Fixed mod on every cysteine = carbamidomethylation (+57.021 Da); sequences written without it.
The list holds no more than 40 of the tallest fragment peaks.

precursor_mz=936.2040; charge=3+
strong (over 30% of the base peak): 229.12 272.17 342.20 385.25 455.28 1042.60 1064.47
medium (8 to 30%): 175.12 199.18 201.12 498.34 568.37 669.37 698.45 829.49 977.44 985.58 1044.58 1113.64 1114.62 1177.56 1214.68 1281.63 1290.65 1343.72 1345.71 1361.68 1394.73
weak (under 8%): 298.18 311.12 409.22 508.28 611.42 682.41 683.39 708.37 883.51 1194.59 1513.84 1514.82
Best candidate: DLLLLDVTPLSLGLETAGGVMTVLIPR (confidence 0.99)
PTMs: none; Molecular formula: C127H220N30O38S; Calculated monoisotopic mass: 2805.5926 Da; Share of listed intensity explained: 71%; Observed mass: 2805.590 Da
Fragment ions:
175.12 y1
201.12 a2
229.12 b2
272.17 y2
298.18 internal VTP
342.20 b3
385.25 y3
455.28 b4
498.34 y4
568.37 b5
683.39 b6
698.45 y6
829.49 y7
883.51 b8
985.58 y9
1042.60 y10
1113.64 y11
1214.68 y12
1343.72 y13

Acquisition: The peptides come from proteins digested with trypsin. Source instrument: Q Exactive.